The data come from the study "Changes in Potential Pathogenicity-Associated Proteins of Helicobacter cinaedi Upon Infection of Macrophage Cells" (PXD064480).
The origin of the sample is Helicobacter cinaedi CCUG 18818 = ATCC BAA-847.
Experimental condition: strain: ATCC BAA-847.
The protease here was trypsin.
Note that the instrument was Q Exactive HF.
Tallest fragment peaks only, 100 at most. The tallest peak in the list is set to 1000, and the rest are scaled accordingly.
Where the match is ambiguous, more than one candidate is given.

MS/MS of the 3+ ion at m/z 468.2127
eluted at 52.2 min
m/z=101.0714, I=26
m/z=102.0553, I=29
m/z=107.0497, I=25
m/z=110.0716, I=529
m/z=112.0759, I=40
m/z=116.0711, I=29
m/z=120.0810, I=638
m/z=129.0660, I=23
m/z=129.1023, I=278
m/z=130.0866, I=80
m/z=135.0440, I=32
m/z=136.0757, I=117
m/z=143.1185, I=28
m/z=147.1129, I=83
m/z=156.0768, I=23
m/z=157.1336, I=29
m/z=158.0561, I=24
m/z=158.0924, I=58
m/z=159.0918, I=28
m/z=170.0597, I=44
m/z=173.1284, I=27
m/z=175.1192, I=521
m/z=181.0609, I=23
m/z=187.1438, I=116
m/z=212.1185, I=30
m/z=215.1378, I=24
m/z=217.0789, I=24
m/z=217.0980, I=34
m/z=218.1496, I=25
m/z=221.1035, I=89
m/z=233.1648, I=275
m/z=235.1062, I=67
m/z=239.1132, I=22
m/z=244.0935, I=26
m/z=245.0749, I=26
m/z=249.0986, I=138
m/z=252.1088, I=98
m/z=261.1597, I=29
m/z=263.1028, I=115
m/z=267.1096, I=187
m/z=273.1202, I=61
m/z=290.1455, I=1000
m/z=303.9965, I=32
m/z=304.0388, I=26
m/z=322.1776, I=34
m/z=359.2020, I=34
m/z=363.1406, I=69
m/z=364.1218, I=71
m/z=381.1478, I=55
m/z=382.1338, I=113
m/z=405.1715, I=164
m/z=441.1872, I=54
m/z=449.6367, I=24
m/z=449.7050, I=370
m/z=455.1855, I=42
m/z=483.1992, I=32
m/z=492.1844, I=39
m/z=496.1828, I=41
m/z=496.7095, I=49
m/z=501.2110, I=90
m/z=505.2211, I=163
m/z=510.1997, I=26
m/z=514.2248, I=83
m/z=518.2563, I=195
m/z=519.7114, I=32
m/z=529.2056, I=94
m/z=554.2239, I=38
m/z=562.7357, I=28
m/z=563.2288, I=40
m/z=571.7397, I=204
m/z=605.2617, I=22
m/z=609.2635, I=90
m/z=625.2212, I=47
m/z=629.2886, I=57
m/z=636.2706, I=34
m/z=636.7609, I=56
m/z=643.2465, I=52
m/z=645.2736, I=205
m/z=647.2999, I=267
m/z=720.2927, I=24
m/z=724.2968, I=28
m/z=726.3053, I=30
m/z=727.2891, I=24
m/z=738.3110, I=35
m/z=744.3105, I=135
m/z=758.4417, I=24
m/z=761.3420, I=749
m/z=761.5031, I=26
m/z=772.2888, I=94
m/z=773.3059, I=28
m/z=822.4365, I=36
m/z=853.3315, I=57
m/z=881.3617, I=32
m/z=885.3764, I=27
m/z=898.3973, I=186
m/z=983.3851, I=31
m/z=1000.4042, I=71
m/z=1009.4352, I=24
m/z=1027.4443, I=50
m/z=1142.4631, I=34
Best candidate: IFDEHNELDDR, probability 0.99
Modified residues: none | Elemental formula: C59H87N17O23 | Calculated monoisotopic mass: 1401.6161 Da | Explained intensity: 70% | Cleavages seen: 10 of 10 | Protein: DUF465 domain-containing protein (HCBAA847_2110, A0AAI8QHS5) | Position in protein: 22-32 | Species: Helicobacter cinaedi | Neutral mass: 1401.616 Da | Order not shown by the fragments: none
Fragment annotation:
102.0553: E immonium
110.0716: H immonium
120.0810: F immonium
158.0924: y1-NH3
175.1192: y1
233.1648: a2
235.1062: internal-FD-CO
239.1132: internal-EH-CO
244.0935: internal-NE
245.0749: internal-DE
249.0986: internal-EH-H2O
252.1088: internal-HN
261.1597: b2
263.1028: internal-FD
267.1096: internal-EH
273.1202: y2-NH3
290.1455: y2
382.1338: internal-DEH
405.1715: y3
441.1872: y7-NH3++
449.7050: y7++
514.2248: y8++
518.2563: y4
529.2056: internal-FDEH
562.7357: y9-H2O++
563.2288: y9-NH3++
571.7397: y9++
629.2886: y5-H2O
636.2706: y10-H2O++
636.7609: y10-NH3++
645.2736: y10++
647.2999: y5
744.3105: y6-NH3
761.3420: y6
885.3764: b7
898.3973: y7
1009.4352: y8-H2O
1027.4443: y8
1142.4631: y9